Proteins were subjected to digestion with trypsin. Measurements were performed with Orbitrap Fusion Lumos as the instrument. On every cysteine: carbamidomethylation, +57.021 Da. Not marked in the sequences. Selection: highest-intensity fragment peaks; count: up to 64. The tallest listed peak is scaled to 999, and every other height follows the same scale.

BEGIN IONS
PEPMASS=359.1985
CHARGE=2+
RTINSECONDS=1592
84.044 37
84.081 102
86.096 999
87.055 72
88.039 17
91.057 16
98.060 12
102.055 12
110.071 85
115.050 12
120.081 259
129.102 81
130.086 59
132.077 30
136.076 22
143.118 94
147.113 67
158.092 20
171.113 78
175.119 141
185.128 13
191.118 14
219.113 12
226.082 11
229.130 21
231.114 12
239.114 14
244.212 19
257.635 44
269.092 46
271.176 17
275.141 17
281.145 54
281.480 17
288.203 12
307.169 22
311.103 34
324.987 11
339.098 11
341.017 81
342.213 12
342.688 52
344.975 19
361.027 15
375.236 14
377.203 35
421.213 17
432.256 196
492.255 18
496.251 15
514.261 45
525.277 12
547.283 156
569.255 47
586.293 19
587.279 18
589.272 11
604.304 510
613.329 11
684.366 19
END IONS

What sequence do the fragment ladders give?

The neutral mass calculated from the precursor m/z 359.1985 and charge 2+ is 716.382 Da.

y series (read from the C-terminus; start 19.018, water plus a proton):
y1 175.119: +156.101 = R
y2 288.203: +113.084 = L/I
y3 375.236: +87.033 = S
y4 432.256: +57.020 = G
y5 547.283: +115.027 = D
y6 604.304: +57.021 = G
From the last y ion to the intact peptide (MH+): 113.09 = L/I

The peptide LGDGSIR is the match, with a theoretical mass of 716.382 Da. Telling L from I takes more than these masses.

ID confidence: 0.99
What each peak is: 86.096: immonium L/I, 88.039: immonium D, 143.118: a2+, 158.092: y1-NH3+, 171.113: b2+, 175.119: y1+, 271.176: y2-NH3+, 288.203: y2+, 375.236: y3+, 432.256: y4+, 547.283: y5+, 586.293: y6-H2O+, 587.279: y6-NH3+, 604.304: y6+
Apparently also in the isolation window: NQFAVHTEK (3+, m/z 358.52): 147.113: y1+, 377.203: y3+, 514.261: y4+, 613.329: y5+, 684.366: y6+